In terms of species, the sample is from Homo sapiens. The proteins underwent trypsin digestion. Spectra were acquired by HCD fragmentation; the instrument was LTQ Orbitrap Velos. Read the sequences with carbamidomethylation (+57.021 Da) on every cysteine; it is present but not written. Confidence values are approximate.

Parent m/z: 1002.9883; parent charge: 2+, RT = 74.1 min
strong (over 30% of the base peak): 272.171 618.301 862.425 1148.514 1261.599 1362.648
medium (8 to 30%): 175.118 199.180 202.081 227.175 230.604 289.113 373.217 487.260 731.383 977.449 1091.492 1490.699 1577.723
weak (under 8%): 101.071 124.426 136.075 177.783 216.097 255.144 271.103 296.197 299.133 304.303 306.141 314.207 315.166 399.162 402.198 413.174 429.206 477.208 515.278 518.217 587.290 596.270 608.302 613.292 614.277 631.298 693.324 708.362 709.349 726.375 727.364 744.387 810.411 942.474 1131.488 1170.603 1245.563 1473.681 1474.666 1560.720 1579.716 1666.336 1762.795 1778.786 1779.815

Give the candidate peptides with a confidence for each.
LLSNSQTLGNDMLMNTPR [fairly confident]

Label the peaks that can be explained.
1148.514 → y10
1261.599 → y11
1362.648 → y12
272.171 → y2
862.425 → y7
618.301 → y5
199.180 → a2
227.175 → b2
487.260 → y4
977.449 → y8
373.217 → y3
1577.723 → y14
1490.699 → y13
731.383 → y6
1091.492 → y9
202.081 → int SN
289.113 → int SNS
175.118 → y1
1473.681 → y13-NH3
726.375 → b7-H2O
216.097 → int SQ
101.071 → Q immonium
1131.488 → y10-NH3
314.207 → b3
255.144 → y2-NH3
515.278 → b5
1560.720 → y14-NH3
271.103 → int SNS-H2O
296.197 → b3-H2O
631.298 → y11^2
744.387 → b7
402.198 → int LSNS
727.364 → b7-NH3
315.166 → int LSN